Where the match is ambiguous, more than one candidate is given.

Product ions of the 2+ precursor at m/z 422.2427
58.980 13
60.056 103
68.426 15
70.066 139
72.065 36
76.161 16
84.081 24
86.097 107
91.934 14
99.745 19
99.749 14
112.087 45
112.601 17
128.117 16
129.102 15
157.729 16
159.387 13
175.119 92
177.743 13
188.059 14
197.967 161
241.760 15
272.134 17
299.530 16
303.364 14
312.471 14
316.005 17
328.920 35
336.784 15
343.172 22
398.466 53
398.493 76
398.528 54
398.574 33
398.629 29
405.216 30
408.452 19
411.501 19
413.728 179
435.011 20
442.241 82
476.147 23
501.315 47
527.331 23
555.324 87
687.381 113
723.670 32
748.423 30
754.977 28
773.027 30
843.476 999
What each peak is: y1 = 175.12; y4 = 501.32; y6 = 687.38; b3 = 343.17; b4 = 442.24; b5 = 555.32; y2-NH3 = 272.13; a5 = 527.33; p-NH3(2+) = 413.73; p = 843.48; imm L/I = 86.10; imm R-NH3 = 112.09
Best candidate: RGEVLNR
P(correct): 99%
Molecular formula: C34H62N14O11
Calculated mass: 842.4722 Da
Precursor mass error: -1.7 ppm
Backbone bonds with an ion: 5 of 6
Protein's organism: Schistosoma mansoni
Order not shown by the fragments: G2-E3

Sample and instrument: Taxonomy: Schistosoma mansoni. Sample details: material: esophageal fragment of adult worm; time: adult, 45 days after mouse infection. Digestion protease: trypsin. Instrument = Q Exactive HF.